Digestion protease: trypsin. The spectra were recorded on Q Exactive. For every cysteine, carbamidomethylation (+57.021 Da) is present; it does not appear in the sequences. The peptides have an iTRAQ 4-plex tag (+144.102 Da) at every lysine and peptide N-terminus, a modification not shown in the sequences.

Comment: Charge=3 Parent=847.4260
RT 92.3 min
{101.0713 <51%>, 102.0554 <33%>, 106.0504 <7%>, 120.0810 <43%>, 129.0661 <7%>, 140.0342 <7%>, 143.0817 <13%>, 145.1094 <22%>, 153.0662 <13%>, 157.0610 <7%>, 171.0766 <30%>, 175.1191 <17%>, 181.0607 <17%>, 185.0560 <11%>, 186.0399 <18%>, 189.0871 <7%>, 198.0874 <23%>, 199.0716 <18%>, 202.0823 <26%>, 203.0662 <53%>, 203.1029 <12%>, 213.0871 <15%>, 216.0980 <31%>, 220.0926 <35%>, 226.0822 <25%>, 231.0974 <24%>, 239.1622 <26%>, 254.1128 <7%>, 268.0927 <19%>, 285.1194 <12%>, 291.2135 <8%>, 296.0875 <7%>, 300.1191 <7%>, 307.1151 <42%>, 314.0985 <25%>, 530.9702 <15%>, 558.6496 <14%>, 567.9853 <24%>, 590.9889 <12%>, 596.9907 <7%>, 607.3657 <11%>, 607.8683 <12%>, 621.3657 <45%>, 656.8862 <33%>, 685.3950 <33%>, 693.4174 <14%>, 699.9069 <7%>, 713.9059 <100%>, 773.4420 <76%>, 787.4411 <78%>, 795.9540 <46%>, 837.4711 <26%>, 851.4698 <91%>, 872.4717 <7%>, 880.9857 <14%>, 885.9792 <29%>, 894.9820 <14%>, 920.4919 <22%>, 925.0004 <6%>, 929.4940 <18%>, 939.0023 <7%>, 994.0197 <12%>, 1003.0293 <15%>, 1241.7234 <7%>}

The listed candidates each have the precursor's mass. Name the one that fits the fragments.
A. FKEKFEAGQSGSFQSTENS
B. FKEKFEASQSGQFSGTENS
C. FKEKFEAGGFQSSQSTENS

Answer: C

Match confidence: firm, 99%
What each peak is: 101.0713 imm Q | 102.0554 imm E | 106.0504 y1 | 120.0810 imm F | 129.0661 AG internal | 145.1094 cleaved tag | 171.0766 ST-H2O internal | 189.0871 ST internal | 198.0874 QS-H2O internal | 202.0823 y2-H2O | 203.0662 y2-NH3 | 203.1029 TE-CO internal | 213.0871 TE-H2O internal | 216.0980 QS internal | 220.0926 y2 | 231.0974 TE internal | 621.3657 b6 2+ | 656.8862 b7 2+ | 685.3950 b8 2+ | 693.4174 b3 | 713.9059 b9 2+ | 787.4411 b10 2+ | 851.4698 b11 2+ | 885.9792 b12-H2O 2+ | 894.9820 b12 2+ | 929.4940 b13-H2O 2+ | 994.0197 b14-NH3 2+ | 1241.7234 b6